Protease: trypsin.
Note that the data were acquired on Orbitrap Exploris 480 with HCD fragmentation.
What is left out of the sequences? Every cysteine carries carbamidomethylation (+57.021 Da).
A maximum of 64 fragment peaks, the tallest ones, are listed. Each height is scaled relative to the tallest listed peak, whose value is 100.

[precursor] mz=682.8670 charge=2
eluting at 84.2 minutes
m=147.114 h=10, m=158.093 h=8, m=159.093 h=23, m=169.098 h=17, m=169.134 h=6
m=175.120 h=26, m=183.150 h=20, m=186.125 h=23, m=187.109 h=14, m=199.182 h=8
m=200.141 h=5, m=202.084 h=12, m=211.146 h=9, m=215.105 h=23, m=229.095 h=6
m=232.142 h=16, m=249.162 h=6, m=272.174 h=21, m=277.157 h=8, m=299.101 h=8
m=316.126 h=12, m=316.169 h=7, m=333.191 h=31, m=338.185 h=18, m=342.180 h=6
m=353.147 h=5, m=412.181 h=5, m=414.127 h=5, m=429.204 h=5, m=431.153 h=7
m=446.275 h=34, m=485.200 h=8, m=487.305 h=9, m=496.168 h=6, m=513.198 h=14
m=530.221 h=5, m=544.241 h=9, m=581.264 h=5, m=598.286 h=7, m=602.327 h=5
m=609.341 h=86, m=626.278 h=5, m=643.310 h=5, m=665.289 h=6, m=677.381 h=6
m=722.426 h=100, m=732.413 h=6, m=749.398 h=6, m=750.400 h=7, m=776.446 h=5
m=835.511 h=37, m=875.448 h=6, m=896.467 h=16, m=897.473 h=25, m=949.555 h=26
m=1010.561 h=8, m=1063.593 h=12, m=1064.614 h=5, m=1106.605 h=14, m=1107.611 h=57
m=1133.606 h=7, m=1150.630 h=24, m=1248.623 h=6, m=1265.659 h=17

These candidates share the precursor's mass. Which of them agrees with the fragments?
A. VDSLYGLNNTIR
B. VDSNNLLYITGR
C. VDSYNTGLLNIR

The answer is B. The b and y ions that match come to 5 for A, 14 for B and 5 for C.

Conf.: 99%
Ion assignments:
y6 722.426
y5 609.341
y7 835.511
y4 446.275
y3 333.191
y1 175.120
y8 949.555
y10 1150.630
b2 215.105
y11 1265.659
y2 232.142
a2 187.109
b5-NH3 513.198
internal SN 202.084
internal SNN 316.126
y9 1063.593
y1-NH3 158.093
internal LY 277.157
internal DSNN 431.153
y11-NH3 1248.623
internal NN 229.095
internal NNL 342.180
internal LY-CO 249.162
b6 643.310
b6-NH3 626.278
b5 530.221